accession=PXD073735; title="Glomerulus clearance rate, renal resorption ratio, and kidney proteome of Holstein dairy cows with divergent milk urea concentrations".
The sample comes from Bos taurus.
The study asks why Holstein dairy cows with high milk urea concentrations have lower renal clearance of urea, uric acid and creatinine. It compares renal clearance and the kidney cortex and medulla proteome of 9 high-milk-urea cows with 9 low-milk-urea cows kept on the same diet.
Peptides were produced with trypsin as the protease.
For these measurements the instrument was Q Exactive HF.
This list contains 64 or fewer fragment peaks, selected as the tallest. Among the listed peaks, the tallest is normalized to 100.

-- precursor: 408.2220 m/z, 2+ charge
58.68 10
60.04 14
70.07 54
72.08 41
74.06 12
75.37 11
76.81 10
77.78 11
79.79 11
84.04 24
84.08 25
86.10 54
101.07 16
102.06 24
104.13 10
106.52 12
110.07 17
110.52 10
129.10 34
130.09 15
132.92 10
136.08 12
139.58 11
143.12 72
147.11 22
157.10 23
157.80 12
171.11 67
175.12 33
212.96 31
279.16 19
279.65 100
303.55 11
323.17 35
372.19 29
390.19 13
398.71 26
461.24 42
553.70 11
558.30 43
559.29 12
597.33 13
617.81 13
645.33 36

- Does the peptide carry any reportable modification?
  Nope.

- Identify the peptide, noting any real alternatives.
  * AVSPGGATR - 95%

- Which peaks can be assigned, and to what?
  175.12: y1, 461.24: y5, 558.30: y6, 279.65: y6 2+, 645.33: y7, 323.17: y7 2+, 171.11: b2, 143.12: a2, 60.04: immonium S, 70.07: immonium P, 72.08: immonium V, 74.06: immonium T

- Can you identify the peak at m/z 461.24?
  Identity of m/z 461.24: y5 - the last 5 residues (GGATR), charge 1+.

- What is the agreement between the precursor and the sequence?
  We calculate m/z 408.2221, so the error is -0.3 ppm.

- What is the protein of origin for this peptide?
  Ubiquitin protein ligase E3 component n-recognin 4 (UBR4, A0AAA9TU63), residues 5135 to 5143.

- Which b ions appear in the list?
  b2.